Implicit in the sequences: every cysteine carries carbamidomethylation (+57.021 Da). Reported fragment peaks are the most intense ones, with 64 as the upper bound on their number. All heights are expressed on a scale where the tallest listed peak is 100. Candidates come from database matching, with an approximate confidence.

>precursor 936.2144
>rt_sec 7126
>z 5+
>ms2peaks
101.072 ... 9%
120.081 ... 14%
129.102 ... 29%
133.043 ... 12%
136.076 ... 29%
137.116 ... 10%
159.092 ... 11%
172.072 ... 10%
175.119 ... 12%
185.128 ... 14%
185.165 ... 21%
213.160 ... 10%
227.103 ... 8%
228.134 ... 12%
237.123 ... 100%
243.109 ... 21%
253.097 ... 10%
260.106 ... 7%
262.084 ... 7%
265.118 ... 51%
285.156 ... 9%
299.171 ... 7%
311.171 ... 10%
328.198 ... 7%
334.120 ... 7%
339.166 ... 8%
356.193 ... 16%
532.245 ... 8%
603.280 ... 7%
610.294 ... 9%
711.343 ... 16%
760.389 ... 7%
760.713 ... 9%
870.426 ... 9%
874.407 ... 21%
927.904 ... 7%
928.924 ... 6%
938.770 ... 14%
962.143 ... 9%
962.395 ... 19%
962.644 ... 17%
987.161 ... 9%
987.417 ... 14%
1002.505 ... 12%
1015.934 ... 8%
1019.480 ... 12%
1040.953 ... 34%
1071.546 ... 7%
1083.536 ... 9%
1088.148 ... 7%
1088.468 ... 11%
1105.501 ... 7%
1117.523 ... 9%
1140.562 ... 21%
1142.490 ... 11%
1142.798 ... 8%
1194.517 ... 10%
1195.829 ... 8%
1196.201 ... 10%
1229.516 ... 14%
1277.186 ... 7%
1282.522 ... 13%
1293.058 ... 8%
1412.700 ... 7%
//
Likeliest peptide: TYLGNALVCTCYGGSRGFNCESKPEAEETCFDKYTGNTYR picked at isotope +1, probability 45% or TYLGNALVCTCYGGSRGFN[+0.9840]CESKPEAEETCFDKYTGNTYR, probability 25% or TYLGN[+0.9840]ALVCTCYGGSRGFNCESKPEAEETCFDKYTGNTYR, probability 20%
Annotated peaks for the leading candidate:
m/z 237.123: a2+
m/z 265.118: b2+
m/z 1040.953: y17++
m/z 136.076: imm. Y
m/z 243.109: int. GNA
m/z 874.407: y7+
m/z 711.343: y6+
m/z 356.193: int. LGNA
m/z 120.081: imm. F
m/z 175.119: y1+
m/z 1002.505: y8+
m/z 133.043: imm. C(cam)
m/z 285.156: int. LGN
m/z 1117.523: y9+
m/z 610.294: y5+
m/z 532.245: b5-NH3+
m/z 1293.058: y21++
m/z 299.171: int. NAL
m/z 927.904: y15++
m/z 603.280: b6-NH3+

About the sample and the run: Sample origin: Homo sapiens. Recorded for this sample: material: breast tumour tissue (FFPE) spiked with super-SILAC mix. Proteins were proteolysed with trypsin. Frag. method: HCD.